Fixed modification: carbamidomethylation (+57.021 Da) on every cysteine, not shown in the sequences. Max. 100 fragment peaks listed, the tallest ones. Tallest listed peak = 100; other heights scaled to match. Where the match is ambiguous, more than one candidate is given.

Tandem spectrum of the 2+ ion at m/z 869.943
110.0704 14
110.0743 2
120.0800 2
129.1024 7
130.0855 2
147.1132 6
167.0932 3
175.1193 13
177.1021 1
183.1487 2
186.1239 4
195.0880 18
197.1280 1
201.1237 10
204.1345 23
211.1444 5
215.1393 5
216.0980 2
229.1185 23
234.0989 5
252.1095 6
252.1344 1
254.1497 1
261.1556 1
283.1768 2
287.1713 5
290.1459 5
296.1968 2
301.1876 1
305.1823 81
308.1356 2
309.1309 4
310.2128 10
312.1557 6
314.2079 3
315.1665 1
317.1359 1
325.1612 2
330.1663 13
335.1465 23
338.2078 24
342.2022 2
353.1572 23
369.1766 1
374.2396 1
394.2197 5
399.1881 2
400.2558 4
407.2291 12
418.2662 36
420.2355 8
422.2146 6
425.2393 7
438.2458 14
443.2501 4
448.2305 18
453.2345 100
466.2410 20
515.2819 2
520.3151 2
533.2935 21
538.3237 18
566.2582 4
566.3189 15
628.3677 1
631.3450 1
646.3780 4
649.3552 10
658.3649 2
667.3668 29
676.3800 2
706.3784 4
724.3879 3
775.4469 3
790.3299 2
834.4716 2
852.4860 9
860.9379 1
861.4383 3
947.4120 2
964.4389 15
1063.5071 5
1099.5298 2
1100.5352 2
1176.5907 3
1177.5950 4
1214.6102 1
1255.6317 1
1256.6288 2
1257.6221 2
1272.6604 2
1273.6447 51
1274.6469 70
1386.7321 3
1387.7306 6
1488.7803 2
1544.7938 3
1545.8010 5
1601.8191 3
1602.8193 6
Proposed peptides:
  HGGTIPIVPTAEFQ[Deamidated]DR	0.99
Modifications: deamidation on Q14
Formula: C77H119N21O25
Matched intensity: 39%
Protein match: Glutamate dehydrogenase 1, mitochondrial (GLUD1, P00367)
Species: Homo sapiens
Neutral mass: 1737.871 Da
Peak annotations:
imm. H	110.07
imm. F	120.08
a2	167.09
y1	175.12
b2	195.09
int. GGT	216.10
b3-H2O	234.10
b3	252.11
y2	290.15
int. PIV	310.21
a4	325.16
b4-H2O	335.15
b4	353.16
int. PTAE	399.19
a5	438.25
b5-H2O	448.23
b5	466.24
y4	566.26
b7-H2O	658.36
b7	676.38
b8	775.45
p-H2O++	860.94
y8-NH3	947.41
y8	964.44
y9	1063.51
y10	1176.59
y10 isotope	1177.60
y11-H2O	1255.63
y11-NH3	1256.63
y11-NH3 isotope	1257.62
y11	1273.64
y11 isotope	1274.65
y12	1386.73
y14	1544.79
y15	1601.82
y15 isotope	1602.82

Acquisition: Taxonomy: Homo sapiens. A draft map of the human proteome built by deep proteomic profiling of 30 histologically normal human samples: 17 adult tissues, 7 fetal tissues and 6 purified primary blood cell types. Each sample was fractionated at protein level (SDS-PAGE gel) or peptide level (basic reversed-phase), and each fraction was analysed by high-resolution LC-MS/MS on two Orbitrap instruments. Experimental condition: clinical group: histologically normal; time: fetal; material: placenta; extract: basic reversed-phase peptide fractionation; method: basic reversed-phase fractionation, LTQ Orbitrap Elite; fraction: 12. Digestion enzyme: trypsin. Fragment ions were generated by HCD.